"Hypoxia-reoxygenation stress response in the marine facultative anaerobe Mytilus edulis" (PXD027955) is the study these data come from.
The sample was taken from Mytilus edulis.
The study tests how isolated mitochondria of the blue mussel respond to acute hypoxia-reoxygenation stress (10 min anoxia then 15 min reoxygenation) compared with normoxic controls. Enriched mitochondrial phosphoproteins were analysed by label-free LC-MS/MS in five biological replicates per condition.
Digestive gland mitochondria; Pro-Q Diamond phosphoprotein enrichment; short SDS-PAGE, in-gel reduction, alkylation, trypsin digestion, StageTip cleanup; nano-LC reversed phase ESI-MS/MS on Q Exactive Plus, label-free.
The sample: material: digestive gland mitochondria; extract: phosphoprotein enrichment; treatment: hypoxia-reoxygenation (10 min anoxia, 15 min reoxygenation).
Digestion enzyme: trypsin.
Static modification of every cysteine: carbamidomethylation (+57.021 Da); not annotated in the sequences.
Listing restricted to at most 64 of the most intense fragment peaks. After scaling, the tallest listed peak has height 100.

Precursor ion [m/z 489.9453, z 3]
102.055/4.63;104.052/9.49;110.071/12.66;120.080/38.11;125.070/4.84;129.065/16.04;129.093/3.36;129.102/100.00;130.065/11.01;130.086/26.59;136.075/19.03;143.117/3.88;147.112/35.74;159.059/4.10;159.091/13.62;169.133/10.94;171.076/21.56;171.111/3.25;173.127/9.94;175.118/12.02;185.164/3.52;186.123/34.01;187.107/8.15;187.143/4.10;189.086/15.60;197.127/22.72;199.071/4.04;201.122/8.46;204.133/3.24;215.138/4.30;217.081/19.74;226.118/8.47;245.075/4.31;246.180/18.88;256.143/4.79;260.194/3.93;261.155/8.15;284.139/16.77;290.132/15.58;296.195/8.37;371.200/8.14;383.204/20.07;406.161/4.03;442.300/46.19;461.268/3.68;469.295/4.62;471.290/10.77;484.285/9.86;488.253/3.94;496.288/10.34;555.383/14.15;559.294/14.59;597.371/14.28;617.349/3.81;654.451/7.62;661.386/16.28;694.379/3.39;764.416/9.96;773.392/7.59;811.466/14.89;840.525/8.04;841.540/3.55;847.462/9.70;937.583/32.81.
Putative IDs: {"TDEGKPWVLPVVK": "very strong, 99%"}
PTMs: none
Molecular formula: C69H110N16O19
Precursor error: +0.5 ppm
Backbone bonds with an ion: 9 of 12
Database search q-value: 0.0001
Protein match: aspartate transaminase (MEDL_51189, A0A8S3U0D9)
Taxon: Mytilus edulis
Annotation: {"129.102": "y1-H2O", "442.300": "y4", "147.112": "y1", "937.583": "y8", "130.086": "y1-NH3", "383.204": "PWV internal", "217.081": "b2", "246.180": "y2", "189.086": "a2", "555.383": "y5", "159.091": "imm W", "496.288": "PWVL internal", "173.127": "y3^2", "296.195": "PVV internal", "840.525": "y7", "654.451": "y6", "102.055": "imm E", "469.295": "y8^2", "199.071": "b2-H2O"}